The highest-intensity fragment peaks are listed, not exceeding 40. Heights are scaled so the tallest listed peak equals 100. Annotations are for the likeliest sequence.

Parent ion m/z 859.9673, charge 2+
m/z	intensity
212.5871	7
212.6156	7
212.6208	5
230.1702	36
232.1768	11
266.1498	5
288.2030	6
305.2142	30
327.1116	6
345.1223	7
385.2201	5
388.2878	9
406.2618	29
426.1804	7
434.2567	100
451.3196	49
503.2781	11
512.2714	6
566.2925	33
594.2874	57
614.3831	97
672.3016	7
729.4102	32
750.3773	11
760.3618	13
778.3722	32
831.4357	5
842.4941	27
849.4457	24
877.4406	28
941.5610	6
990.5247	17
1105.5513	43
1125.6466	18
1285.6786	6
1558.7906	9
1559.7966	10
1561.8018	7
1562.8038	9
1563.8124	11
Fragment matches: 451.3196 (y1 +K(+304.21)) | 614.3831 (y2 +Y) | 729.4102 (y3 +D) | 842.4941 (y4 +L) | 941.5610 (y5 +V) | 1125.6466 (y7 +PS) | 1285.6786 (y8 +C(+57.02)) | 434.2567 (b1 +(+304.21)-E) | 594.2874 (b2 +C(+57.02)) | 778.3722 (b4 +PS) | 877.4406 (b5 +V) | 990.5247 (b6 +L) | 1105.5513 (b7 +D) | 760.3618 (b4-H2O) | 406.2618 (a1) | 566.2925 (a2) | 750.3773 (a4) | 849.4457 (a5) | 327.1116 (int. C(+57.02)PS-H2O) | 345.1223 (int. C(+57.02)PS) | 512.2714 (int. PSVLD) | 305.2142 (intact tag)
Suggested sequence: (+304.21)-EC(+57.02)PSVLDYK(+304.21)
Probability correct: 99%
Explained intensity: 80%; Bond coverage: 7 of 8

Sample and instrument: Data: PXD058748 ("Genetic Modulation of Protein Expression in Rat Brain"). The sample comes from Rattus norvegicus. The sample: material: whole brain. Enzymatic digestion was performed using trypsin. The mass spectrometer used was Orbitrap Fusion, with HCD as the fragmentation method.